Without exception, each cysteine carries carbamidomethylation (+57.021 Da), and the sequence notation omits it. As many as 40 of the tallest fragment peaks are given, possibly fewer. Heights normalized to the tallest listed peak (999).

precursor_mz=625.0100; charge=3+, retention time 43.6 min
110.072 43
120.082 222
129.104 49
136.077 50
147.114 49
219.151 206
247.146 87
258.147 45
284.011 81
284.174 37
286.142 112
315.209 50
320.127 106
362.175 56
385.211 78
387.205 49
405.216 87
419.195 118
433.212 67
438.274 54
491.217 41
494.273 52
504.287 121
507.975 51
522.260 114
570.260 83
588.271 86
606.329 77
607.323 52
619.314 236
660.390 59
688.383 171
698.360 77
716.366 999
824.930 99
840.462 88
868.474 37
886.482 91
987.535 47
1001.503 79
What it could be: {"LDRLKVFDGIPPPYDK": 0.90, "YTRPGLPTFSQEVLHK": 0.05}
The fragments do not clearly separate these candidates.
Mods: none
Chemical formula: C88H137N21O24
Monoisotopic mass: 1872.0145 Da
Precursor error: -3.4 ppm
Explained intensity: 65%
Bonds covered: 6 of 15
Observed mass: 1872.008 Da
Interpreted peaks (top candidate):
immonium F	120.082
y1-H2O	129.104
immonium Y	136.077
y1	147.114
int(VF-CO)	219.151
int(VF)	247.146
int(DGI)	286.142
int(FDG)	320.127
int(VFD)	362.175
int(VFDG)	419.195
int(FDGI)	433.212
y4	522.260
int(PPPYD)	570.260
y5	619.314
y6-H2O	698.360
y6	716.366
y8	886.482
y9	1001.503

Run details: The sample originates from Homo sapiens. Dissociation method: HCD.